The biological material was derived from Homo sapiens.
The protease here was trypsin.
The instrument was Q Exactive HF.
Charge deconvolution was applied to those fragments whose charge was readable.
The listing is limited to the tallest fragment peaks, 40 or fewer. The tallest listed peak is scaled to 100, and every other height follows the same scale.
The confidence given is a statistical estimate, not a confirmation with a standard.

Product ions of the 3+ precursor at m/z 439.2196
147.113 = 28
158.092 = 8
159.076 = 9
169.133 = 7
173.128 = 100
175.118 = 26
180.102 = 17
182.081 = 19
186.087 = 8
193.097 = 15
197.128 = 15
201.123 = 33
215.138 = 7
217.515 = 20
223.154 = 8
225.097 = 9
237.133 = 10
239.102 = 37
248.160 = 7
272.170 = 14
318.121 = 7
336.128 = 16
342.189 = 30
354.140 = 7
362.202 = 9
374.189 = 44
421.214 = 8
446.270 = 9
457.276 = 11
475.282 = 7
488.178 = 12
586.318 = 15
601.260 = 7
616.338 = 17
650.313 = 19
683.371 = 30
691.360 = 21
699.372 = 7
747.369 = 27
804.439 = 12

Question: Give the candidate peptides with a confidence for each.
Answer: GTESHLSELNTK (0.99)

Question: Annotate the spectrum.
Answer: 147.113: y1+, 159.076: b2+, 248.160: y2+, 362.202: y3+, 457.276: y4-H2O+, 475.282: y4+, 586.318: y5-H2O+, 691.360: y6+, 804.439: y7+

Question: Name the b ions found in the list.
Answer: b2.